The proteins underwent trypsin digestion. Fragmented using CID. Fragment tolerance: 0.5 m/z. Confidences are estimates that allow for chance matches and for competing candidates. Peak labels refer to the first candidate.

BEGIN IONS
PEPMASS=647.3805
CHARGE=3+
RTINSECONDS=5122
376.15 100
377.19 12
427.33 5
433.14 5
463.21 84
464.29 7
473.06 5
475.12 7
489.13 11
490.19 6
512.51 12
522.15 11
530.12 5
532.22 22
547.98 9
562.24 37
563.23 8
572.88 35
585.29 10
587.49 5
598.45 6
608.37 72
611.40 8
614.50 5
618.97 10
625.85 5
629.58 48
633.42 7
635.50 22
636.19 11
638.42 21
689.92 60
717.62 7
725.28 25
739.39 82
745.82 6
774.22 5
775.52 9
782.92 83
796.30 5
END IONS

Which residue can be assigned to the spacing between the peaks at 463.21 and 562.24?
The step is 99.03; valine (V) has residue mass 99.07 and matches it.

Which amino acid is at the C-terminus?
K, that is, lysine.

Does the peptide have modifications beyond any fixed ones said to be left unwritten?
Yes (a TMT 6/10/11-plex tag on the N-terminus and a TMT 6/10/11-plex tag on K13).

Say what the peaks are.
376.15 = y1 | 463.21 = y2 | 562.24 = y3 | 725.28 = y4 | 796.30 = y5 | 611.40 = y9++ | 572.88 = b8++ | 608.37 = b9++ | 689.92 = b10++ | 739.39 = b11++ | 782.92 = b12++ | 377.19 = y1 13C | 563.23 = y3 13C

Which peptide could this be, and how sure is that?
1) [TMT6plex]-EVFNILQAAYVSK[TMT6plex] (0.99)

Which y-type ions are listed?
y1, y2, y3, y4, y5 and y9.

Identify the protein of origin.
Hepatocyte growth factor receptor (MET, P08581), residues 312 to 324.